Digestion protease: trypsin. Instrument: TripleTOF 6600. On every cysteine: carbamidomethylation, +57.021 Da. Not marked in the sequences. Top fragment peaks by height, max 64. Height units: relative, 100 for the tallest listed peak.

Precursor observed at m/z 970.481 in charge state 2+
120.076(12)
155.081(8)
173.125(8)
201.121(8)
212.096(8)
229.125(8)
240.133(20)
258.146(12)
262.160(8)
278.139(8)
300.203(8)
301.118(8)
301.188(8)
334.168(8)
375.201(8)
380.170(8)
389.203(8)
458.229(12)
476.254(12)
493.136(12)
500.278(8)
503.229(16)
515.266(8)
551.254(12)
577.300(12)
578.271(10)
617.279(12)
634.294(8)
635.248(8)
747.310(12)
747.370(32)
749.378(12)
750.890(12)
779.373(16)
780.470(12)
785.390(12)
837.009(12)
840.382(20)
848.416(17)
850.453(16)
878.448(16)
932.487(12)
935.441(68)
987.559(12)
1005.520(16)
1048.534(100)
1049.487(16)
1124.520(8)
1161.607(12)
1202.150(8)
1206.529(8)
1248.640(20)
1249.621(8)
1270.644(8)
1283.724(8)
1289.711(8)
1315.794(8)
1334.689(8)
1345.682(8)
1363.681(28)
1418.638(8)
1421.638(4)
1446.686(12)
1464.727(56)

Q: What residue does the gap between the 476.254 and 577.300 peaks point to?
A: Measured gap 101.046 versus residue mass 101.048: a match to threonine (T).

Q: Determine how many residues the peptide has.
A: The peptide has 18 residues.

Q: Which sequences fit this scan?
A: ASVFATDSILSTLMCAPR
Match probability: 99%

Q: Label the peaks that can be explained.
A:
  747.37 y6
  848.42 y7
  935.44 y8
  1048.53 y9
  1161.61 y10
  1248.64 y11
  1363.68 y12
  1464.73 y13
  258.15 b3
  476.25 b5
  577.30 b6
  1005.52 b10
  1345.68 y12-H2O
  1446.69 y13-H2O
  240.13 b3-H2O